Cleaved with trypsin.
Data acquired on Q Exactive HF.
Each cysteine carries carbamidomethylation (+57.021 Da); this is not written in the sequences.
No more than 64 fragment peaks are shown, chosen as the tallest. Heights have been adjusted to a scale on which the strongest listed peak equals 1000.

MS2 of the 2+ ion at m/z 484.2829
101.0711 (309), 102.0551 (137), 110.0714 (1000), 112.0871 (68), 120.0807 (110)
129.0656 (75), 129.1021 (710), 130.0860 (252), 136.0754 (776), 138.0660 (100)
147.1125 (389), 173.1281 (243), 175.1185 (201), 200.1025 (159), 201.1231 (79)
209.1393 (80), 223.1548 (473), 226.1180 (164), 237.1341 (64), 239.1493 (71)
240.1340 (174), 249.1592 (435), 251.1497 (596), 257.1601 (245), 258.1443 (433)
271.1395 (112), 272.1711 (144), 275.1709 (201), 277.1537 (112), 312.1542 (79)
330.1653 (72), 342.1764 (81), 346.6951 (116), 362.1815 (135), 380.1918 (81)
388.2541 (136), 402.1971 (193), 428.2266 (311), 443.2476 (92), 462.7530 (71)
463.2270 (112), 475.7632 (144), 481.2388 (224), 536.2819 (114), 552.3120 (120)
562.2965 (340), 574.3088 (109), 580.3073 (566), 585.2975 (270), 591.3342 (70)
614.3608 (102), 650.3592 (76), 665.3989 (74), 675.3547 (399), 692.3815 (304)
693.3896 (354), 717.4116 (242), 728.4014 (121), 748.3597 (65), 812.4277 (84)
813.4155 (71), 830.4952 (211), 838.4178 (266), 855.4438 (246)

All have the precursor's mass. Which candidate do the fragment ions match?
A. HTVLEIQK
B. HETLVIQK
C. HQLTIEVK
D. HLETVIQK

D. A count of matched b and y ions gives 6 for A, 7 for B, 2 for C and 10 for D.

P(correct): 99%
Interpreted peaks:
110.07 → H immonium
129.10 → y1-H2O
251.15 → b2
580.31 → b5
223.15 → a2
258.14 → y2-NH3
147.11 → y1
693.39 → b6
562.30 → b5-H2O
101.07 → Q immonium
130.09 → y1-NH3
257.16 → y2-H2O
173.13 → internal TV-CO
717.41 → y6
481.24 → b4
830.50 → y7
275.17 → y2
475.76 → precursor-NH3^2
102.06 → E immonium
388.25 → y3
362.18 → b3-H2O
552.31 → a5
463.23 → b4-H2O
443.25 → internal LETV
380.19 → b3
201.12 → internal TV
312.15 → internal ETV-H2O
665.40 → a6
330.17 → internal ETV